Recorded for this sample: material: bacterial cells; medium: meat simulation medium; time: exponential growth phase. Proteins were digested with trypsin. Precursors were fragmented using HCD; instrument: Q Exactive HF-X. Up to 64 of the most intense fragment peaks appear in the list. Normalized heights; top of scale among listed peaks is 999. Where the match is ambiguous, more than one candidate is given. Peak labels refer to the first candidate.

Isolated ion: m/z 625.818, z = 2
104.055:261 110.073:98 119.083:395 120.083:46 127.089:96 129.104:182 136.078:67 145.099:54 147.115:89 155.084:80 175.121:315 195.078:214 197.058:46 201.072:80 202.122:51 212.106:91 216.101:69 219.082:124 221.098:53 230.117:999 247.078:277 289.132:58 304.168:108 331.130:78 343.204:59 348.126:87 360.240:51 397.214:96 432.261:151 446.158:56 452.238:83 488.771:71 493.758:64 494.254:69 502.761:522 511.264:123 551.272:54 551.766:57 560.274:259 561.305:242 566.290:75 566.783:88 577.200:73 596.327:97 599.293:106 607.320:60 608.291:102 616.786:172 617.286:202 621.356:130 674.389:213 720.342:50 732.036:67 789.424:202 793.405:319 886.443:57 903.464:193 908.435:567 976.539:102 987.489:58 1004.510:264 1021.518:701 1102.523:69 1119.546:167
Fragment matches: 175.121 [y1 +R] | 360.240 [y3 +GK] | 621.356 [y5 +NF] | 793.405 [y7 +GD] | 908.435 [y8 +D] | 1021.518 [y9 +I] | 511.264 [y9++] | 230.117 [b2 +TQ] | 343.204 [b3 +I] | 566.290 [y10-H2O++] | 566.783 [y10-NH3++] | 212.106 [b2-H2O] | 202.122 [a2] | 120.083 [F immonium]
Best candidate: TQIDGDNFGKR
Match probability: 99%
Modifications: none
Formula: C52H83N17O19
Monoisotopic mass: 1249.6051 Da
Cleavages seen: 6 of 10
Measured neutral mass: 1249.621 Da
Stretches of unproven order: T1-Q2, G5-D6, N7-F8, G9-K10